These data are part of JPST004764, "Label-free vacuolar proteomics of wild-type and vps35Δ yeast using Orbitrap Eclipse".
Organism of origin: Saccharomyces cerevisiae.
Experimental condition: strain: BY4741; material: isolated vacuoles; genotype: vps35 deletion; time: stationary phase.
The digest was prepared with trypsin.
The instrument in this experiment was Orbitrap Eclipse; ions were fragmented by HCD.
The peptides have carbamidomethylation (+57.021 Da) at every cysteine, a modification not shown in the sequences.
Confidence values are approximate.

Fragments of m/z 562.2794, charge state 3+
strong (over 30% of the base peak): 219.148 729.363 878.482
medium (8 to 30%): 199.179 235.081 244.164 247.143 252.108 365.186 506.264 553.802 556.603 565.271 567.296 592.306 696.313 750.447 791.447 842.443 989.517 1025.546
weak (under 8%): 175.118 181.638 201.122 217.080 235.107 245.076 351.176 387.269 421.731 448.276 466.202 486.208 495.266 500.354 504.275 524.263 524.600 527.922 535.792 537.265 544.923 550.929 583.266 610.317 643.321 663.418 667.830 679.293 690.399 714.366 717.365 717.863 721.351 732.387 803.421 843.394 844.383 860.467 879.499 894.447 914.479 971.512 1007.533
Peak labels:
- 244.164: y2 +PK
- 592.306: y5 +SNF
- 729.363: y6 +H
- 365.186: y6++
- 842.443: y7 +I
- 421.731: y7++
- 989.517: y8 +F
- 495.266: y8++
- 610.317: y10++ +VM
- 667.830: y11++ +D
- 717.365: y12++ +V
- 524.263: y13+++ +H
- 252.108: b2 +NH
- 351.176: b3 +V
- 466.202: b4 +D
- 565.271: b5 +V
- 696.313: b6 +M
- 971.512: y8-H2O
- 235.081: b2-NH3
- 679.293: b6-NH3
- 556.603: parent-NH3+++
- 486.208: internal-HSNF
- 524.600: y13+++ M+1
- 717.863: y12++ M+1
Sequence: NHVDVMFIHSNFPK
Posterior probability: 99%
Modifications: none; Molecular formula: C77H113N21O20S; Calculated monoisotopic mass: 1683.8191 Da; Backbone bonds with an ion: 10 of 13; From protein: Alpha-1,2-mannosyltransferase MNN2 (MNN2, P38069); Organism: Saccharomyces cerevisiae; Neutral mass: 1683.816 Da
Likely interfering peptide: DEQSYIVIR (2+), giving y1 175.118, b2 245.076, y3 387.269, y4 500.354, y5 663.418, y6 750.447